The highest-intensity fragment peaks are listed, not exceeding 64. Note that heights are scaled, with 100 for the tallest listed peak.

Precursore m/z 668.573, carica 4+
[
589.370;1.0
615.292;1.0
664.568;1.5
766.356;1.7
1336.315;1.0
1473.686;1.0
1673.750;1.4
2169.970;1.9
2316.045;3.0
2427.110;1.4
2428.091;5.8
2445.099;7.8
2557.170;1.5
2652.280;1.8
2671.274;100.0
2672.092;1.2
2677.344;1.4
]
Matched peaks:
| m/z | ion |
|---|---|
| 589.370 | y5 |
| 1473.686 | y14 |
| 2169.970 | y19 |
| 2445.099 | y21 +QF |
| 2427.110 | y21-18 |
| 2428.091 | y21-17 |
| 2671.274 | precursor |
Potential peptides:
- LIQFHFHW(+31.99)GSSDGQGSEHTVNKK (confidence 35%)
- something unlisted (confidence 65%)
Measured neutral mass: 2670.263 Da

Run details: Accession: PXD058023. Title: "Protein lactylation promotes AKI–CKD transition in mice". The sample was sourced from Mus musculus. Recorded for this sample: material: kidney. Enzyme used for proteolysis: trypsin. Instrument | timsTOF Pro. Multiply charged fragments may be listed at their singly charged m/z, since the data were charge-deconvoluted.